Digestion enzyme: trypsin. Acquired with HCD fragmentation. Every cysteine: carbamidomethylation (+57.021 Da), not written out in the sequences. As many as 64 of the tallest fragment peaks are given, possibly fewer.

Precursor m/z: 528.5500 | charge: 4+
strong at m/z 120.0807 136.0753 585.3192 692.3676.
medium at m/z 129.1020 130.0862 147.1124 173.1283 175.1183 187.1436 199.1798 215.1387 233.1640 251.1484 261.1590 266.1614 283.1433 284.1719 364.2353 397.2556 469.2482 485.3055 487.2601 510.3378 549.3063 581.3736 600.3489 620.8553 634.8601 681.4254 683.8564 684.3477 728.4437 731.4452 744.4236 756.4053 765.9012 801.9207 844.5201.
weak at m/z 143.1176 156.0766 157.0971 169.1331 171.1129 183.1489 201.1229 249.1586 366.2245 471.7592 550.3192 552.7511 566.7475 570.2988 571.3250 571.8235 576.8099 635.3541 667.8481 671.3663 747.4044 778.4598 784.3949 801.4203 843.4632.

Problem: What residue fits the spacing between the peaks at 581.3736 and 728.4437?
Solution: Observed 147.0701, residue mass 147.0684, matched to phenylalanine (F).

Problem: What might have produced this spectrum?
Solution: (+43.01)-RVTSIADRLNVDFALIHK
Confidence: fairly confident, 90%

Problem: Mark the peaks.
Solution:
120.08,immonium F
129.10,y1-H2O
130.09,y1-NH3
147.11,y1
173.13,int VT-CO
201.12,int VT
251.15,int IH
266.16,y2-H2O
284.17,y2
364.24,int LIH
397.26,y3
469.25,b4-H2O
471.76,b8 2+
487.26,b4
510.34,y4
571.33,y15 3+
576.81,b10-NH3 2+
581.37,y5
585.32,b10 2+
600.35,b5
634.86,b11 2+
683.86,b12-NH3 2+
692.37,b12 2+
728.44,y6
747.40,y13-H2O 2+
756.41,y13 2+
765.90,b13 2+
801.42,b14 2+
801.92,b14 2+ 13C
843.46,y7

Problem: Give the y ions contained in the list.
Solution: y1, y2, y3, y4, y5, y6, y7, y13 and y15.

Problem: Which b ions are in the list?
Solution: b4, b5, b8, b10, b11, b12, b13 and b14.